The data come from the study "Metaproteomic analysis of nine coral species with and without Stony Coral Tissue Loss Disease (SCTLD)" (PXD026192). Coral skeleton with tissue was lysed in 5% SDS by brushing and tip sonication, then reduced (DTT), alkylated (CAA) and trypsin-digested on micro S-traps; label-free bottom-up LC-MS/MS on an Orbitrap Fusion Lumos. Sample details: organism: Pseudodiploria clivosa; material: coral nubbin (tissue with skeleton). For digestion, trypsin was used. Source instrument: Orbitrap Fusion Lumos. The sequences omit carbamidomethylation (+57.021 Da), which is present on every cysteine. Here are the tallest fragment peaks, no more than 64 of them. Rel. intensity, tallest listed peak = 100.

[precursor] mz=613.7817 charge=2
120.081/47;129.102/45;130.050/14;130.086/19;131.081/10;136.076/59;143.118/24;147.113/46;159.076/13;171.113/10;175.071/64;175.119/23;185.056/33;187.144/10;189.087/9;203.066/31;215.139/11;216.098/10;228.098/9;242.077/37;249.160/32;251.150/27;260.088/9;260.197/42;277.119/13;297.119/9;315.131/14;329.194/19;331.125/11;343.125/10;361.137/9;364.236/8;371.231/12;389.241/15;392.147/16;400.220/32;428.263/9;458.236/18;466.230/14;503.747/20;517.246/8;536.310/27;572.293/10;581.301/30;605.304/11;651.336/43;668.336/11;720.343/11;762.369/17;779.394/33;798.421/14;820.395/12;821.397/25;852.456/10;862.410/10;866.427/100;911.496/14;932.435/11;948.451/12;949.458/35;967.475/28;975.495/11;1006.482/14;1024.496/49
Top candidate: DSGTSQDFELK
Confidence: very strong
Alternatives: none found
Formula: C51H79N13O22 | Calculated mass: 1225.5463 Da | Precursor error: +2.1 ppm | Intensity explained: 62%
Matched peaks:
mz,ion
866.43,y7
175.07,a2
1024.50,y9
120.08,imm F
147.11,y1
129.10,y1-H2O
651.34,y5
260.20,y2
242.08,b3-H2O
949.46,y8-H2O
185.06,b2-H2O
779.39,y6
203.07,b2
967.48,y8
536.31,y4
503.75,y9-H2O++
130.09,y1-NH3
762.37,y6-NH3
392.15,int. DFE
389.24,y3
1006.48,y9-H2O
159.08,int. GT
277.12,int. FE
371.23,y3-H2O
331.13,int. SQD
216.10,int. SQ
131.08,int. GT-CO
343.13,b4-H2O
260.09,b3
361.14,b4
189.09,int. TS